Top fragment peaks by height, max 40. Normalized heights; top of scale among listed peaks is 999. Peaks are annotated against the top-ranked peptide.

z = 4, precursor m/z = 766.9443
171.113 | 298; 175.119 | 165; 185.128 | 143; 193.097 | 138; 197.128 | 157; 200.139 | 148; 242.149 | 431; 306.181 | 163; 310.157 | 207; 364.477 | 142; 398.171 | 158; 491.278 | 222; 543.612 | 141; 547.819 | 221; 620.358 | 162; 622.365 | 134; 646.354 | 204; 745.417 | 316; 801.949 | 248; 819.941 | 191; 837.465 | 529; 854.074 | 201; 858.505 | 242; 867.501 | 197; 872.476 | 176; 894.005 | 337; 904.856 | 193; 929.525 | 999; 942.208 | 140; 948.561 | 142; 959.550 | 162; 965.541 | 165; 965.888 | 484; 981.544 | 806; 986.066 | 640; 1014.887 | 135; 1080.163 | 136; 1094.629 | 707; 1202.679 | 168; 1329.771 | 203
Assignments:
- b2+, 171.113
- internal LA, 185.128
- b3+, 242.149
- b9++, 491.278
- b10++, 547.819
- y5+, 646.354
- y6+, 745.417
- y13++, 801.949
- y14++, 837.465
- y7+, 858.505
- b8+, 867.501
- y15++, 894.005
- y16++, 929.525
- y8+, 959.550
- b9+, 981.544
- y17++, 986.066
- b10+, 1094.629
- y11+, 1329.771
Interpretation: GLAILRNENIIALAC(cam)IKELTLVQDQKK
Confidence: near certain, 99%
Molecular formula: C135H238N38O40S; Monoisotopic mass: 3063.7478 Da; Precursor mass error: +0.1 ppm; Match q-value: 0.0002; Residues the ladder does not order: G1-L2, I4-E8, C15-I16, K17-L19, Q23-K27

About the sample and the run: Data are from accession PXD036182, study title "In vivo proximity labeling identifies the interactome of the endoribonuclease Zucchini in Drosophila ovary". Species sampled: Drosophila melanogaster. Sample conditions: material: ovary; extract: streptavidin-enriched biotinylated peptides. Proteins were cut into peptides with trypsin. Recorded with HCD fragmentation (instrument: Orbitrap Eclipse).